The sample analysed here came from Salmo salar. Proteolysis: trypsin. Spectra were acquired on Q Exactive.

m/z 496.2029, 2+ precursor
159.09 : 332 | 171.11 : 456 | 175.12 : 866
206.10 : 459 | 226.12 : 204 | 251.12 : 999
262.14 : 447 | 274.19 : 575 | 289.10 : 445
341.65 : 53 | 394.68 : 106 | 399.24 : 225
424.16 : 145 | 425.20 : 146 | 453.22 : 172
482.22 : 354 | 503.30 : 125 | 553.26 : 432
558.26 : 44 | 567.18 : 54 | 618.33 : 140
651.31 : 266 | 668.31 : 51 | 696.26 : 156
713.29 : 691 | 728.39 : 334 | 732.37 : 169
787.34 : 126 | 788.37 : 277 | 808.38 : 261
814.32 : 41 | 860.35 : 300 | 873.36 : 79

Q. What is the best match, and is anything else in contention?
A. MFC(+57.02)AGYDK
Est. probability: 99%
Other possibilities: none

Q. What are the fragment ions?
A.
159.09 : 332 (none) | 171.11 : 456 (none) | 175.12 : 866 (none)
206.10 : 459 (none) | 226.12 : 204 (none) | 251.12 : 999 (a2)
262.14 : 447 (y2) | 274.19 : 575 (none) | 289.10 : 445 (C(+57.02)AG internal)
341.65 : 53 (none) | 394.68 : 106 (none) | 399.24 : 225 (none)
424.16 : 145 (none) | 425.20 : 146 (y3) | 453.22 : 172 (none)
482.22 : 354 (y4) | 503.30 : 125 (none) | 553.26 : 432 (y5)
558.26 : 44 (none) | 567.18 : 54 (none) | 618.33 : 140 (none)
651.31 : 266 (none) | 668.31 : 51 (none) | 696.26 : 156 (y6-NH3)
713.29 : 691 (y6) | 728.39 : 334 (none) | 732.37 : 169 (none)
787.34 : 126 (none) | 788.37 : 277 (none) | 808.38 : 261 (none)
814.32 : 41 (none) | 860.35 : 300 (y7) | 873.36 : 79 (none)

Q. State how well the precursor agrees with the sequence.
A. From the calculated m/z, 496.2042, an error of -2.7 ppm follows.

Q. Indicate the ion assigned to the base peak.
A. At m/z 251.12 the ion is a2, which denotes the first 2 residues (MF), charge 1+, minus CO.

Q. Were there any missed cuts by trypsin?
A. The peptide contains none.